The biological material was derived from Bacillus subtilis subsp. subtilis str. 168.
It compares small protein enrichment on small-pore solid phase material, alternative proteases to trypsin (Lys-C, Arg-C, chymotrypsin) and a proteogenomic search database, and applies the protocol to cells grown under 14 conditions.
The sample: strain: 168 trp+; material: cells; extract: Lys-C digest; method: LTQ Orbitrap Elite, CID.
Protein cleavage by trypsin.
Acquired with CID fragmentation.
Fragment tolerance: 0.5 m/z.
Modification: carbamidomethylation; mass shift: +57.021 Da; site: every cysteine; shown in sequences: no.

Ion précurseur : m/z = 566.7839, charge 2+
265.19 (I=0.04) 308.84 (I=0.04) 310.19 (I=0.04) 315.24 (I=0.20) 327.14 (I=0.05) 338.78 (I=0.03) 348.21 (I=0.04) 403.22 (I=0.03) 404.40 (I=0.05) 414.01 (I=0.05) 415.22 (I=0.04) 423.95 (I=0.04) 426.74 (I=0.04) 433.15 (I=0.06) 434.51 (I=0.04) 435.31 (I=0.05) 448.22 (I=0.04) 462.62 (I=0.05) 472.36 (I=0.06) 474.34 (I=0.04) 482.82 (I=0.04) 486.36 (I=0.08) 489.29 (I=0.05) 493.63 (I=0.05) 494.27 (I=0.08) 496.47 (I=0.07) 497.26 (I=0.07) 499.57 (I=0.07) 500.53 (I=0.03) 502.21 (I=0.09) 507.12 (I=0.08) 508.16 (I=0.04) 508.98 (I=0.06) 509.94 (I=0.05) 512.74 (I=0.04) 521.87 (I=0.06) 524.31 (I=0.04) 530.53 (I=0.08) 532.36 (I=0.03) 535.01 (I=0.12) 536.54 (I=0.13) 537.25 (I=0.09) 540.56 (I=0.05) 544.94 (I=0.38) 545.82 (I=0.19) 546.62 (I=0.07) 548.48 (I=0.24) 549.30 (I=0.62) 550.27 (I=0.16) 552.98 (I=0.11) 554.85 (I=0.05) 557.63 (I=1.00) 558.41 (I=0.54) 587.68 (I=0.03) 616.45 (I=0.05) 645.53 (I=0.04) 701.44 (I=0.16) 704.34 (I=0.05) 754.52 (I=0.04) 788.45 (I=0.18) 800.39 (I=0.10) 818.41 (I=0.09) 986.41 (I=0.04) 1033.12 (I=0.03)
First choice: GDTASGGTK[Carbamyl]PAK
Certainty: highly likely
Mods: carbamylation on K9; Precursor error: +1.1 ppm; Bond coverage: 6 of 11; Protein match: Elongation factor P (efp, P49778); Organism: Bacillus subtilis; Precursor neutral mass: 1131.553 Da; Stretches of unproven order: G1-A4, G7-T8, P10-A11
Matched peaks: y3 at 315.24, b4-H2O at 327.14, y4 at 486.36, b6 at 489.29, p-H2O++ at 557.63, y7 at 701.44, y8 at 788.45, b9-H2O at 800.39, b9 at 818.41, b11 at 986.41